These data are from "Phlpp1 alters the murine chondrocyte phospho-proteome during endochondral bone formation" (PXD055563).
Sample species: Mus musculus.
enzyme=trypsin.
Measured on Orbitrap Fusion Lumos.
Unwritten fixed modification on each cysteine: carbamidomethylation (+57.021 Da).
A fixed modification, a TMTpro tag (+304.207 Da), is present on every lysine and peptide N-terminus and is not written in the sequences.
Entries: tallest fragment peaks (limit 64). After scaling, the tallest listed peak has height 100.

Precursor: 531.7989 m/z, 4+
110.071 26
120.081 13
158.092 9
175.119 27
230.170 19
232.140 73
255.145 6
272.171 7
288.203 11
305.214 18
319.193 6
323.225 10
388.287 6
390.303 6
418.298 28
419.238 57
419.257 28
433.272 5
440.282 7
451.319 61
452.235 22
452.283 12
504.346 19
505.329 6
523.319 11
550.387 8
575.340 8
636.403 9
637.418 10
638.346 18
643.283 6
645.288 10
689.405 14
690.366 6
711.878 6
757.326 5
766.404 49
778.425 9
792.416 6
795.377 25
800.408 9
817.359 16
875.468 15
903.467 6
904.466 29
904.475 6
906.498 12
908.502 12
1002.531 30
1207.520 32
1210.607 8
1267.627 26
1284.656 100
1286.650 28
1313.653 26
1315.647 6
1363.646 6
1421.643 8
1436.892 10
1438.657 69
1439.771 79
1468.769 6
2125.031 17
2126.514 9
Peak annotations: 451.319 y1+ +K, 550.387 y2+ +V, 637.418 y3+ +S, 452.283 b1+ +F, 523.319 b2+ +A, 638.346 b3+ +D, 766.404 b4+ +Q, 903.467 b5+ +H, 452.235 b5++, 1002.531 b6+ +V, 875.468 a5+, 110.071 immonium H, 120.081 immonium F, 305.214 cleaved tag, 904.475 b5+ iso1
Hits:
1) FADQHVPGSPFSVK, probability 0.99
Molecular formula: C86[13C]14H152N20[15N]4O26 | Monoisotopic mass: 2123.1661 Da | Explained intensity: 25% | From protein: Filamin-A (Flna, Q8BTM8) | Residues: 2120-2133 | Protein's organism: Mus musculus